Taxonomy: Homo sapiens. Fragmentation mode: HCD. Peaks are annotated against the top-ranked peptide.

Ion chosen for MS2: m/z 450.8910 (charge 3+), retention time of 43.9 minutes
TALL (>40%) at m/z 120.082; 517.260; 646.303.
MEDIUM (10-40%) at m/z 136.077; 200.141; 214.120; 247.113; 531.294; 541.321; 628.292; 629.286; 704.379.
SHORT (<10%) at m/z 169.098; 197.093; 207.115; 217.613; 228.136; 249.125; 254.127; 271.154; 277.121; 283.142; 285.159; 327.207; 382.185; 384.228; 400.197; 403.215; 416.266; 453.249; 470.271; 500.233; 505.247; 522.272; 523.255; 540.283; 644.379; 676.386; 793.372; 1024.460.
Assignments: 247.113 -> y2 | 403.215 -> y3 | 517.260 -> y4 | 646.303 -> y5 | 793.372 -> y6 | 1024.460 -> y9 | 214.120 -> b2 | 327.207 -> b3 | 384.228 -> b4 | 500.233 -> y4-NH3 | 628.292 -> y5-H2O | 197.093 -> b2-NH3 | 453.249 -> b5-H2O | 540.283 -> b6-H2O | 200.141 -> internal NI-CO | 228.136 -> internal NI | 249.125 -> internal FE-CO | 271.154 -> internal NR | 277.121 -> internal FE | 285.159 -> internal NIG | 382.185 -> internal ENR-H2O | 400.197 -> internal ENR | 120.082 -> Imm-F
Top candidate: VNIGSSFENRPM
Posterior probability: 99%
Elemental formula: C57H91N17O19S | Precursor mass error: +8.4 ppm | Protein: Carboxypeptidase A2 (CPA2, P48052) | Position in protein: 147-158 | Taxon: Homo sapiens